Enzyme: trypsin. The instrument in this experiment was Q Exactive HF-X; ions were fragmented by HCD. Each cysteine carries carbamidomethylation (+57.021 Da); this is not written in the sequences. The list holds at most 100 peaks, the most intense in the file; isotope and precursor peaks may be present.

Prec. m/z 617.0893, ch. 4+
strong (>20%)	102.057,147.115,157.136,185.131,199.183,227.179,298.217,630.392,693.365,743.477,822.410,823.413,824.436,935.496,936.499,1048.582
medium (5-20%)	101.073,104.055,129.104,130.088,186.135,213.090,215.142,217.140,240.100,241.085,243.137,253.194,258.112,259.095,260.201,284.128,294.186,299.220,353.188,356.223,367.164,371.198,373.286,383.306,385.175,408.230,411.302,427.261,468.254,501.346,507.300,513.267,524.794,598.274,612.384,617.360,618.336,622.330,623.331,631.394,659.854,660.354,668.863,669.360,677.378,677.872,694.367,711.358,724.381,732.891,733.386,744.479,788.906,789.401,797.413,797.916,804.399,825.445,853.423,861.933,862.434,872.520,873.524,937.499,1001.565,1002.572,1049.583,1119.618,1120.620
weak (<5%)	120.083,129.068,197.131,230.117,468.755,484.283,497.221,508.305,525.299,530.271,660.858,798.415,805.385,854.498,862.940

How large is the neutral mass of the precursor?
2464.328 Da, found by subtracting 1.00728 from the m/z and multiplying the difference by 4.

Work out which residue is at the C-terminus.
Residue: lysine (K).

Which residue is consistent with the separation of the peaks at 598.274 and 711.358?
Observed difference: 113.084. Matching residue: leucine or isoleucine (L/I). Residue mass: 113.084.

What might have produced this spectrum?
MIDHTLLKPDATQEEIEQLIK 99%

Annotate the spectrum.
101.073 [immonium Q] | 102.057 [immonium E] | 104.055 [immonium M] | 129.104 [y1-H2O+] | 130.088 [y1-NH3+] | 147.115 [y1+] | 217.140 [a2+] | 260.201 [y2+] | 284.128 [internal PDA] | 353.188 [internal IEQ-H2O] | 371.198 [internal IEQ] | 373.286 [y3+] | 385.175 [internal PDAT] | 484.283 [internal IEQL] | 497.221 [b4+] | 501.346 [y4+] | 598.274 [b5+] | 612.384 [y5-H2O+] | 630.392 [y5+] | 631.394 [y5+ iso1] | 659.854 [b12-H2O++] | 660.354 [b12-H2O++ iso1] | 660.858 [b12-H2O++ iso2] | 668.863 [b12++] | 669.360 [b12++ iso1] | 711.358 [b6+] | 724.381 [b13-NH3++] | 732.891 [b13++] | 743.477 [y6+] | 744.479 [y6+ iso1] | 788.906 [b14-NH3++] | 789.401 [b14-NH3++ iso1] | 797.413 [b14++] | 797.916 [b14++ iso1] | 798.415 [b14++ iso2] | 853.423 [b15-NH3++] | 861.933 [b15++] | 862.434 [b15++ iso1] | 862.940 [b15++ iso2] | 872.520 [y7+] | 873.524 [y7+ iso1] | 1001.565 [y8+] | 1002.572 [y8+ iso1]
Further peaks fit a co-eluting peptide: LALLEADVNFK (2+), giving 185.131 [b2+] | 294.186 [y2+] | 298.217 [b3+] | 408.230 [y3+] | 411.302 [b4+] | 507.300 [y4+] | 622.330 [y5+] | 693.365 [y6+] | 822.410 [y7+] | 935.496 [y8+] | 1048.582 [y9+] | 1119.618 [y10+]